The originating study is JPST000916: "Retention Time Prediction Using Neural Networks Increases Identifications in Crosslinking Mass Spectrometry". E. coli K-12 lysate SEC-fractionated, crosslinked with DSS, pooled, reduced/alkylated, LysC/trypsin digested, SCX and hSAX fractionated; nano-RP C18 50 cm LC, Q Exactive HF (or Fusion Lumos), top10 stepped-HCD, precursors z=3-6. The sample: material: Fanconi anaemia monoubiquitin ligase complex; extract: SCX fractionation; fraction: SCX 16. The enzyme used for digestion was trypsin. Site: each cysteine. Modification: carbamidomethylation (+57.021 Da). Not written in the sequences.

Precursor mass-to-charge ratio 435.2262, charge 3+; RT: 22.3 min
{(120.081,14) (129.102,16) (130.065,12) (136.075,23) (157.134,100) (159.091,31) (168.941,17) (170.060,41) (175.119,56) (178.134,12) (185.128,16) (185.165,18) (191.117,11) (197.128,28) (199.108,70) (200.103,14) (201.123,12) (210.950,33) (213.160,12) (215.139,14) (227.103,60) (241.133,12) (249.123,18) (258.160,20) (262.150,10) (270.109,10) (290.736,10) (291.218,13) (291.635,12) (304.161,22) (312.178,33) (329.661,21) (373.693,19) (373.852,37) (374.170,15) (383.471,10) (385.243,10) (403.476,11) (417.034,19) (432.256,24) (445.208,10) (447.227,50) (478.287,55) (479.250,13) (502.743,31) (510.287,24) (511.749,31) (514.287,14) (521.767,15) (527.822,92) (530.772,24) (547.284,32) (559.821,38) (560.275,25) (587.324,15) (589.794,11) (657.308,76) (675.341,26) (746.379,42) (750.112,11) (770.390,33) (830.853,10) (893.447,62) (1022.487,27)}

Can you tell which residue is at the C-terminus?
Residue: arginine (R).

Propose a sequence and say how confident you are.
* ALPEFAQDKER	very high

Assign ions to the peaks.
ion	m/z
imm. F	120.081
a2	157.134
y1	175.119
b2	185.128
y2	304.161
y5-NH3^2	329.661
y6^2	373.693
y9^3	373.852
internal-PEF	374.170
y3	432.256
internal-PEFA	445.208
y7^2	447.227
y8-H2O^2	502.743
y8^2	511.749
y4	547.284
y9^2	560.275
y5	675.341
y6	746.379
y7	893.447
y8	1022.487